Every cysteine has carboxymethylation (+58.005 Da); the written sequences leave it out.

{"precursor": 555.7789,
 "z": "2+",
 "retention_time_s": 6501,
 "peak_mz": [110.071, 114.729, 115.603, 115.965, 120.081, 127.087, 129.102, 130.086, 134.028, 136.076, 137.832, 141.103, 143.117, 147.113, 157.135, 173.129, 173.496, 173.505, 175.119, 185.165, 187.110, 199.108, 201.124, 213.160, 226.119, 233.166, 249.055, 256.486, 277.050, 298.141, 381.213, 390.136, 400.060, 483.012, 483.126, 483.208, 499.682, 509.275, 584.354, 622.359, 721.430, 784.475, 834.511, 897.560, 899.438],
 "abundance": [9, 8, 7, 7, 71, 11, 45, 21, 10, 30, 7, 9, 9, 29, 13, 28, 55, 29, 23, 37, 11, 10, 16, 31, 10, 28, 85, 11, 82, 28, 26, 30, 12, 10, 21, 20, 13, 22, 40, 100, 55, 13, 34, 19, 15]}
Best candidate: DCLVLQSFK
Conf.: 0.99
Modifications: only the fixed ones; Monoisotopic mass: 1109.5427 Da; Intensity explained: 56%; Measured neutral mass: 1109.543 Da; Stretches of unproven order: D1-C2, S7-F8
Peak annotations:
147.11 → y1
381.21 → y3
509.28 → y4
622.36 → y5
721.43 → y6
834.51 → y7
277.05 → b2
390.14 → b3
129.10 → y1-H2O
130.09 → y1-NH3
249.06 → a2
185.17 → int LV-CO
213.16 → int LV
120.08 → immonium F

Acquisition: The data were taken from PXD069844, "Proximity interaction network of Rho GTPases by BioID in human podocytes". The sample comes from Homo sapiens. Recorded for this sample: material: immortalized podocytes, streptavidin pulldown; treatment: BioID bait Cdc42; genotype: wild type. Proteolytic enzyme: trypsin. Spectrometer: Orbitrap Fusion.